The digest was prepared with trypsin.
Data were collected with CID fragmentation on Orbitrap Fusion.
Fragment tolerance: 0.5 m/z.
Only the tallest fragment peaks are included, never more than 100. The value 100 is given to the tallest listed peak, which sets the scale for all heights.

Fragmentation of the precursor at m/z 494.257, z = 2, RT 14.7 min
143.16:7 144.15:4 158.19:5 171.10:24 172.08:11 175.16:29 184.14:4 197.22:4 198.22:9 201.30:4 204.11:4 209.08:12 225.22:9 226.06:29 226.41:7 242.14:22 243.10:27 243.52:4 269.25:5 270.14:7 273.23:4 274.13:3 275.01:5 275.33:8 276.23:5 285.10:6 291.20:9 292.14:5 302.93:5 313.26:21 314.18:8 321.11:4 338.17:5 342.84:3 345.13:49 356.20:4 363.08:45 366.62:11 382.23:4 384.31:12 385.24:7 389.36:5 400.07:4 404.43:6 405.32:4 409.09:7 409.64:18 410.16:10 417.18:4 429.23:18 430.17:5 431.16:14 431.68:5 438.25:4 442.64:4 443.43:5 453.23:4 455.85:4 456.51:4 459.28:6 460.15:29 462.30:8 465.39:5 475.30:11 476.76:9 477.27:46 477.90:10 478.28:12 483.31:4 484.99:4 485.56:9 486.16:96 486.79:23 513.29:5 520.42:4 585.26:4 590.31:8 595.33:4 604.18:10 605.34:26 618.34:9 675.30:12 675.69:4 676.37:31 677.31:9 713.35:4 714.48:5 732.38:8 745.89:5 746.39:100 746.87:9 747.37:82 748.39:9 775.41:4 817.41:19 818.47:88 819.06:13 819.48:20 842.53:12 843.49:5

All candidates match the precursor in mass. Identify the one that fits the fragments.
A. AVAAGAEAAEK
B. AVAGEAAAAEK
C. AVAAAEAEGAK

Chosen: C (AVAAAEAEGAK). The number of matched b and y ions is 11 for A, 7 for B and 16 for C.

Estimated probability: 99%
Annotated peaks: 143.16 (a2), 171.10 (b2), 242.14 (b3), 313.26 (b4), 384.31 (b5), 475.30 (y5), 485.56 (parent-H2O^2+), 486.16 (parent-NH3^2+), 513.29 (b6), 604.18 (y6), 675.30 (y7), 713.35 (b8), 746.39 (y8), 817.41 (y9)